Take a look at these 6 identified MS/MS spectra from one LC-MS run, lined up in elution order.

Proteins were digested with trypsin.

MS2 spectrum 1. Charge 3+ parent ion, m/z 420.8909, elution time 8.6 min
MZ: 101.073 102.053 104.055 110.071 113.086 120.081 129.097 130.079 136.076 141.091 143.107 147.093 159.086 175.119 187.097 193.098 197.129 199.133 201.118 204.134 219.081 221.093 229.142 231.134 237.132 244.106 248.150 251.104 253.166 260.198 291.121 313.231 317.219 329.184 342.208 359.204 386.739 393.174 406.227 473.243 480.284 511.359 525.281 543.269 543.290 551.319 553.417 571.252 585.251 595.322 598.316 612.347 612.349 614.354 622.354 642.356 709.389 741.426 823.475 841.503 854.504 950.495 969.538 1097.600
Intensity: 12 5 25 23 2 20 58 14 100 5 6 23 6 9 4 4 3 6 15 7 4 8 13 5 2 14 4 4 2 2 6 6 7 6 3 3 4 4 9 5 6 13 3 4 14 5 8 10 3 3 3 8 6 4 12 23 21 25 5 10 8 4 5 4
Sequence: YGADIVVHSATK
How sure: high, 99%
Matched intensity: 35%
Assigned peaks:
406.227  y(4)
543.290  y(5)
642.356  y(6)
741.426  y(7)
854.504  y(8)
969.538  y(9)
1097.600  y(11)
221.093  b(2)
231.134  y(2)-NH3
525.281  y(5)-H2O
193.098  a(2)
110.071  imm H
136.076  imm Y

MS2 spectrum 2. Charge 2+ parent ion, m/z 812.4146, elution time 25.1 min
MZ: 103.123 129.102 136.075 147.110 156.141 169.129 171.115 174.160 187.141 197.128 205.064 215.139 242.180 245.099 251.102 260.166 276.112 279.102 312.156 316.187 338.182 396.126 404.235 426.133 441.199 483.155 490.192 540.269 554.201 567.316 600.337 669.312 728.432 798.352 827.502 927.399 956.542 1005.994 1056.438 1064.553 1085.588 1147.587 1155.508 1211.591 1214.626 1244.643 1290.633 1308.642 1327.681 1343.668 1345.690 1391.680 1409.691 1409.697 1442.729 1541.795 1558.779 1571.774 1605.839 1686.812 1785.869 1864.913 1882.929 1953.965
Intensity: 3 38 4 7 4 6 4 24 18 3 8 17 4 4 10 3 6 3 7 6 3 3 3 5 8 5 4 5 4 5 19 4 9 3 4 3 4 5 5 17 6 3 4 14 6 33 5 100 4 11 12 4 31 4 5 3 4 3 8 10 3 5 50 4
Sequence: TITPM[+15.9949]GGFVHYGSIK
How sure: fairly high, 90%
Matched intensity: 49%
Assigned peaks:
567.316  y(5)
1064.553  y(10)
1211.591  y(11)
1308.642  y(12)
1409.691  y(13)
215.139  b(2)
316.187  b(3)
129.102  y(1)-H2O
1147.587  y(11)-CH4SO
1244.643  y(12)-CH4SO
1290.633  y(12)-H2O
1345.690  y(13)-CH4SO
1391.680  y(13)-H2O
197.128  b(2)-H2O
187.141  a(2)
136.075  imm Y
Looks chimeric with: DYM[+15.9949]GAPVDEVEEEEVKPVQEK, 3+, precursor 812.71. Ions: b(3) 426.133, b(4) 483.155, y(5) 600.337, y(6) 728.432, y(7) 827.502, y(8) 956.542, y(9) 1085.588, y(10) 1214.626, y(11) 1343.668, y(13) 1571.774, y(14) 1686.812, y(15) 1785.869, y(16) 1882.929, y(17) 1953.965

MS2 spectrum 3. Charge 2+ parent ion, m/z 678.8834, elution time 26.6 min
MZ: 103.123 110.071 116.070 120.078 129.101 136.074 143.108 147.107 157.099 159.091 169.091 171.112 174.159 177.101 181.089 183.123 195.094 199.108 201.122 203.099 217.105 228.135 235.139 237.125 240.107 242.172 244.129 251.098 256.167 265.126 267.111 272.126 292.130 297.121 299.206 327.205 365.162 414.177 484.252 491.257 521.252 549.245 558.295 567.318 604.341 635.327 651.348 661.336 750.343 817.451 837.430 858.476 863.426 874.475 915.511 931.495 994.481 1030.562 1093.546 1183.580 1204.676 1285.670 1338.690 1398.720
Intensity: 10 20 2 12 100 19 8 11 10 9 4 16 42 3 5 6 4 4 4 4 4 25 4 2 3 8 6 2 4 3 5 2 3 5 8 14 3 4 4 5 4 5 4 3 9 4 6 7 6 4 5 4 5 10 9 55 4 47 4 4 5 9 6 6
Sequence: GVAVVGGNVLTSQR
How sure: high, 99%
Matched intensity: 48%
Assigned peaks:
491.257  y(4)
604.341  y(5)
817.451  y(7)
874.475  y(8)
931.495  y(9)
1030.562  y(10)
157.099  b(2)
228.135  b(3)
327.205  b(4)
129.101  a(2)
299.206  a(4)
171.112  int. VA
256.167  int. VVG

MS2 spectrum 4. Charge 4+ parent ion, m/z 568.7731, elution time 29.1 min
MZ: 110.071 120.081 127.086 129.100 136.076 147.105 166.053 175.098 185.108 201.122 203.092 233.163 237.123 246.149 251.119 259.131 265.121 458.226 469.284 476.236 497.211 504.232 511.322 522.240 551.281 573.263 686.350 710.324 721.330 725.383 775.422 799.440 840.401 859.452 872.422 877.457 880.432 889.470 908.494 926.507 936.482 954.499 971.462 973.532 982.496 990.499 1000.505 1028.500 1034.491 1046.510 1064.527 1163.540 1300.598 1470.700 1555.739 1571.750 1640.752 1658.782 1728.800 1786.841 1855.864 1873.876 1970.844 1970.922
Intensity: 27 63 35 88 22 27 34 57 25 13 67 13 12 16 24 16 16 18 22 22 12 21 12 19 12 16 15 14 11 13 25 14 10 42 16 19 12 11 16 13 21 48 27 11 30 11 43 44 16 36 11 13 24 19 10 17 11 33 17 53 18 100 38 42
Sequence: AMVPSGASTGIHEALEMRDGDK
How sure: fairly high, 90%
Matched intensity: 24%
Assigned peaks:
721.330  y(6)
1034.491  y(9)
1163.540  y(10)
1300.598  y(11)
1470.700  y(13)
1571.750  y(14)
1658.782  y(15)
1786.841  y(17)
1873.876  y(18)
1970.922  y(19)
573.263  y(5)-NH3
1855.864  y(18)-H2O
110.071  imm H

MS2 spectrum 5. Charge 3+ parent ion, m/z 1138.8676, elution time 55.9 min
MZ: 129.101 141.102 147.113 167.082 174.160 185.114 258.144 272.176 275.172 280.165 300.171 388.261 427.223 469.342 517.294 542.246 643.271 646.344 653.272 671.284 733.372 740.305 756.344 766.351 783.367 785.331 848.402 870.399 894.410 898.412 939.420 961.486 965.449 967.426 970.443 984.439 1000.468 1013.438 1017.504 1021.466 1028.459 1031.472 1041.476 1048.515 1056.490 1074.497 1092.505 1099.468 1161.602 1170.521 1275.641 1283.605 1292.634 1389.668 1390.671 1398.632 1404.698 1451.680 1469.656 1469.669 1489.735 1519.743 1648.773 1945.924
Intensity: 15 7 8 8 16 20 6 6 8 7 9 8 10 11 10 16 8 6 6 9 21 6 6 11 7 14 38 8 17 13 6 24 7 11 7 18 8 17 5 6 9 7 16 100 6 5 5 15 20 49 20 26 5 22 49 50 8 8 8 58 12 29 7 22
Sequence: LWAEEHQFEIDAPSLEDENISIDSEELQK
How sure: high, 99%
Matched intensity: 59%
Assigned peaks:
147.113  y(1)
275.172  y(2)
388.261  y(3)
517.294  y(4)
646.344  y(5)
733.372  y(6)
848.402  y(7)
961.486  y(8)
1048.515  y(9)
1161.602  y(10)
1275.641  y(11)
1404.698  y(12)
1945.924  y(17)
300.171  b(2)
766.351  b(6)
894.410  b(7)
1041.476  b(8)
1170.521  b(9)
1283.605  b(10)
1398.632  b(11)
1469.669  b(12)
129.101  y(1)-H2O
258.144  y(2)-NH3
1000.468  y(18)-NH3(2+)
272.176  a(2)
542.246  int. PSLED
671.284  int. PSLEDE

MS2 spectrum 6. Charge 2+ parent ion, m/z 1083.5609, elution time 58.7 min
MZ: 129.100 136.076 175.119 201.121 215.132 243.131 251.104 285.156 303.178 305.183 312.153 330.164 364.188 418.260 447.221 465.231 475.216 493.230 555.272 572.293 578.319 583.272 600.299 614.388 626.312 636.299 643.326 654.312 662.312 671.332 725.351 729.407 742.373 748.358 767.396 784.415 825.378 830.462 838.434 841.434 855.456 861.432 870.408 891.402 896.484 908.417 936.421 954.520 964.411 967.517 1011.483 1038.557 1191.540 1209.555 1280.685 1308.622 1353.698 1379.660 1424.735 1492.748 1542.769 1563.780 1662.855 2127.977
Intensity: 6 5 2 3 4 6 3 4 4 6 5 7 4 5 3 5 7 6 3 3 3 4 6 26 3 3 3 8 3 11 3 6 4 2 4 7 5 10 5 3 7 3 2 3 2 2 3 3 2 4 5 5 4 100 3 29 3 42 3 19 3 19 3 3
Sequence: LESYISSVEQTVTDPVLSAK
How sure: fairly high, 90%
Matched intensity: 22%
Assigned peaks:
305.183  y(3)
418.260  y(4)
614.388  y(6)
729.407  y(7)
830.462  y(8)
243.131  b(2)
330.164  b(3)
493.230  b(4)
129.100  y(1)-H2O
201.121  y(2)-NH3
312.153  b(3)-H2O
475.216  b(4)-H2O
861.432  b(8)-H2O
465.231  a(4)
136.076  imm Y
Looks chimeric with: GNITDVAIAVPTWYTEEQR, 2+, precursor 1082.04. Ions: y(1) 175.119, b(3) 285.156, y(2) 303.178, b(6) 600.299, y(5) 662.312, b(7) 671.332, b(8) 784.415, b(9) 855.456, b(10) 954.520, y(9) 1209.555, y(10) 1308.622, y(11) 1379.660, y(12) 1492.748, y(13) 1563.780